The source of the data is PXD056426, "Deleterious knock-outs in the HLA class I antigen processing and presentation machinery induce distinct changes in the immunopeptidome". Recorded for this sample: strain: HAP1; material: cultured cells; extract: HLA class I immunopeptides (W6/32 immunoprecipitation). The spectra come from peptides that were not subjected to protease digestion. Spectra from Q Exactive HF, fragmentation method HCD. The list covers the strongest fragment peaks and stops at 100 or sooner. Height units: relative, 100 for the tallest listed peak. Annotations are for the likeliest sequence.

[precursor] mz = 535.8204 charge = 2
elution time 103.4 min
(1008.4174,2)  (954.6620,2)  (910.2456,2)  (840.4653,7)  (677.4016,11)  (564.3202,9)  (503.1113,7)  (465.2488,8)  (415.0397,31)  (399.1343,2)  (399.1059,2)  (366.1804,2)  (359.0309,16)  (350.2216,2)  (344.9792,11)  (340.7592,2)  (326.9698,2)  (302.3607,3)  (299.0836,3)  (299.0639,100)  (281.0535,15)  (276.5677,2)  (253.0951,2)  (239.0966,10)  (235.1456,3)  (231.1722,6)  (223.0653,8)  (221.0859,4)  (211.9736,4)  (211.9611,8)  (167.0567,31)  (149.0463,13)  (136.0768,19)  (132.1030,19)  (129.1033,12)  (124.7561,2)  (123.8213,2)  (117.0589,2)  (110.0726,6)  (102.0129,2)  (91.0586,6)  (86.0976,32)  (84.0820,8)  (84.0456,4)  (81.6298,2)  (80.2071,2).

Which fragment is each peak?
y1 at 132.1030; y2 at 231.1722; b3 at 350.2216; b4 at 465.2488; b5 at 564.3202; b6 at 677.4016; b7 at 840.4653; internal LHD at 366.1804; imm. L/I at 86.0976; imm. H at 110.0726; imm. Y at 136.0768

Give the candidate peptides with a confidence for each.
VLHDVIYVI
P(correct): 99%
Close rivals: none close

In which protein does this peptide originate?
Kelch-like protein 23 (KLHL23, Q8NBE8), residues 413 to 421.